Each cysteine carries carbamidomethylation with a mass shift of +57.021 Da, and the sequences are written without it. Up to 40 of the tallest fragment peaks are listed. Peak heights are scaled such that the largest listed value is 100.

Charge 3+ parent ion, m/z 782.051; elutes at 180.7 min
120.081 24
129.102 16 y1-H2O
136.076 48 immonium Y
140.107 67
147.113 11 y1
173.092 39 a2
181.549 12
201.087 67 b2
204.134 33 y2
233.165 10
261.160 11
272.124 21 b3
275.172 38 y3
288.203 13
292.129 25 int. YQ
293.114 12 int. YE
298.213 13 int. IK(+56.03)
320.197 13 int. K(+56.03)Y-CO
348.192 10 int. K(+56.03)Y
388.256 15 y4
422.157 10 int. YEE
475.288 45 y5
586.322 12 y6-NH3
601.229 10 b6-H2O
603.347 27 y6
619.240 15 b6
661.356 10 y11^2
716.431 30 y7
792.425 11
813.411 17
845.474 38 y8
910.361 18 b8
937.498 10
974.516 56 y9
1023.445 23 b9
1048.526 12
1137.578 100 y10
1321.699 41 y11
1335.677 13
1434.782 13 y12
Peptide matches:
  AEAESMYQIK(+56.03)YEELQSLAGK	probable, 90%
Monoisotopic mass: 2343.1304 Da
Matched intensity: 80%
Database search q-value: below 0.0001
Order not shown by the fragments: A1-E2, E4-M6, Y7-Q8

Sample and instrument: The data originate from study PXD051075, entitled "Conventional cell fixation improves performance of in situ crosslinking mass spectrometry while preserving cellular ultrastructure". Species in the dataset: Escherichia coli and Homo sapiens. Recorded for this sample: strain: A549; material: cells; treatment: 4% formaldehyde fixation; dose: 1 mM labeling reagent; time: 30 min labeling; medium: Ham's F-12K with 10% FBS. Protein digestion was performed with trypsin. The mass spectrometer used was Orbitrap Eclipse, with HCD as the fragmentation method.